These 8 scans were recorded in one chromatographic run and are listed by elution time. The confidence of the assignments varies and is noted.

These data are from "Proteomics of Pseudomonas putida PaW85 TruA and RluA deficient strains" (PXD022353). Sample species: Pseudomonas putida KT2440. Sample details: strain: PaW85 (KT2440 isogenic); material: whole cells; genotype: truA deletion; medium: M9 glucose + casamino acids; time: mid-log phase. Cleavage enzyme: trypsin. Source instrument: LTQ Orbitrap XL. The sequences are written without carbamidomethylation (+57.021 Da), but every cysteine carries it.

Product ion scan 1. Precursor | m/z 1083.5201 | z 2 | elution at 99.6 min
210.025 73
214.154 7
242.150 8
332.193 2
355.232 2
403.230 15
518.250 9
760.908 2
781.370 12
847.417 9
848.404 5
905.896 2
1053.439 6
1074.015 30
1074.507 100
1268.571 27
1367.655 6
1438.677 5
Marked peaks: prec-NH3++ at 1074.507; prec-H2O++ at 1074.015; y11 at 1268.571; y4 at 403.230; b7-NH3 at 781.370; y5 at 518.250; b2 at 242.150; a2 at 214.154; y9 at 1053.439; y12 at 1367.655; y13 at 1438.677; y15++ at 848.404; y3 at 332.193; b3 at 355.232; y16++ at 905.896
Suggested sequence: QLIDEQAVSKQEYDDANAK isolated at M+1 99%

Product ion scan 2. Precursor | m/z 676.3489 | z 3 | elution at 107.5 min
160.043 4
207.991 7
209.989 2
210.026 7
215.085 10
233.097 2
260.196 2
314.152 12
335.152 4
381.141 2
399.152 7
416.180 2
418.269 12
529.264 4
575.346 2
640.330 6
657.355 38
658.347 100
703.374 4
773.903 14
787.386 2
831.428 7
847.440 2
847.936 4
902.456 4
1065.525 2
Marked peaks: y13++ at 773.903; b3-H2O at 314.152; b2-H2O at 215.085; y7 at 831.428; y6 at 703.374; y8 at 902.456; y14++ iso1 at 847.936; y14++ at 847.440; y9 at 1065.525; b2 at 233.097
Suggested sequence: MTVFPQKQYAQTEQAVR isolated at M+2 90%

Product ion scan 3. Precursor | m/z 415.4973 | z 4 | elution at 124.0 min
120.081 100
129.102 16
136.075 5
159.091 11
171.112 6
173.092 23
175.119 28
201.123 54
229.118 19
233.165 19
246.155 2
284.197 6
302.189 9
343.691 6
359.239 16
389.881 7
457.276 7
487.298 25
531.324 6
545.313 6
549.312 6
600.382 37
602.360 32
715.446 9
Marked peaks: F immonium at 120.081; int. LD-CO at 201.123; y5 at 602.360; y1 at 175.119; int. LD at 229.118; a2 at 233.165; y6 at 715.446; y8++ at 457.276; y4 at 531.324
Suggested sequence: FLDKLQPTIAEVKR isolated at M+1 90%

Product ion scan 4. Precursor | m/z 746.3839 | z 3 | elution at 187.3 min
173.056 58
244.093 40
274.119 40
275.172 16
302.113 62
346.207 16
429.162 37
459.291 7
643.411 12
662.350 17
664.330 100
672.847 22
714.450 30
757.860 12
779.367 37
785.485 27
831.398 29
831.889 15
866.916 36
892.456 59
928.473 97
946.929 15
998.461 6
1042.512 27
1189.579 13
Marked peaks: y13-NH3++ at 664.330; b8 at 892.456; int. MAA at 274.119; b7 at 779.367; int. PTDD at 429.162; y7 at 714.450; y8 at 785.485; y13++ at 672.847; y3 at 346.207; y2 at 275.172; y6 at 643.411; y4 at 459.291
Suggested sequence: MVGKDTFIPTDDMAAALIAQK isolated at M+1 90%

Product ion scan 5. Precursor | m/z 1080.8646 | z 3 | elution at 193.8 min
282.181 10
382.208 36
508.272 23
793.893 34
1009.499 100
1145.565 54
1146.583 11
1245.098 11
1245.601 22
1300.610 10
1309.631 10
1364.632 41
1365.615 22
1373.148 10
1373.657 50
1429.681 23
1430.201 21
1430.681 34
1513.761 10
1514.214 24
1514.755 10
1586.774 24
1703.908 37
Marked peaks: y26+++ at 1009.499; y23++ iso1 at 1373.657; y23-NH3++ at 1364.632; b4 at 382.208; y4 at 508.272; y24++ at 1429.681; y21++ iso1 at 1245.601; y21++ at 1245.098; int. PAI at 282.181; y23++ at 1373.148; y22-NH3++ at 1300.610; y12-NH3 at 1514.755; y26++ at 1513.761
Suggested sequence: VNPAIQQTVTFEHADGWKYGDNFIFVDK isolated at M+1 55%

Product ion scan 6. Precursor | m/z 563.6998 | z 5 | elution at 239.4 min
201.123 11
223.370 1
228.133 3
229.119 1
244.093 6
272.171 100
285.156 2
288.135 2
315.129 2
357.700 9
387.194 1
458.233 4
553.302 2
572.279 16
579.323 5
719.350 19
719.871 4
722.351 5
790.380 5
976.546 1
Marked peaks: y2 at 272.171; y6 at 719.350; y5 at 572.279; b2 at 201.123; int. NE at 244.093; int. PRDPI at 579.323; y7 at 790.380; y4 at 458.233; int. LN at 228.133; int. NEA at 315.129; int. GLN at 285.156; int. VE at 229.119; y3 at 387.194
Suggested sequence: SLFSAVELAPRDPILGLNEAFNADPR isolated at M+2 90%

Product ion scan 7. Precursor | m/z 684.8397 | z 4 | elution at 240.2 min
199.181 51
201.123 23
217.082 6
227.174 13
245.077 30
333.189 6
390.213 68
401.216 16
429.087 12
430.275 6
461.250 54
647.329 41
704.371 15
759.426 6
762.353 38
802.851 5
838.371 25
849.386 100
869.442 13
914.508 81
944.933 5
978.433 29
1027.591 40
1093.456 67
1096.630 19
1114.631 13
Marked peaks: y7 at 849.386; b8 at 914.508; y3 at 390.213; y9 at 1093.456; y4 at 461.250; int. II-CO at 199.181; y5 at 647.329; b9 at 1027.591; y6 at 762.353; int. ED at 245.077; y8 at 978.433; int. IS at 201.123; b7++ at 401.216; b6 at 704.371; b10 at 1114.631; int. II at 227.174; int. ES at 217.082; y2 at 333.189
Suggested sequence: GLTERFPIISIEDGLDESDWAGWK isolated at M+2 99%

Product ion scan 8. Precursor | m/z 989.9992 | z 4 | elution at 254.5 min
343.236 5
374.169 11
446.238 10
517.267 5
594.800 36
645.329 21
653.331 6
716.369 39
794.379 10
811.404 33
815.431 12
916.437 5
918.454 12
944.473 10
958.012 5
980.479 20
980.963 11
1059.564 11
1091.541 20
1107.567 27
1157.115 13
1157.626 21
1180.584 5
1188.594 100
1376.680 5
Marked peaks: y11 at 1188.594; y7 at 716.369; y11++ at 594.800; b8 at 811.404; y6 at 645.329; y10 at 1091.541; y8 at 815.431; int. PFE at 374.169; b8-NH3 at 794.379; y9 at 944.473; y4 at 446.238; y5 at 517.267
Suggested sequence: NSPGVLGWPQAPSDWVRPGLM(+15.99)LYGATPFEVAQAEAAR isolated at M+2 85%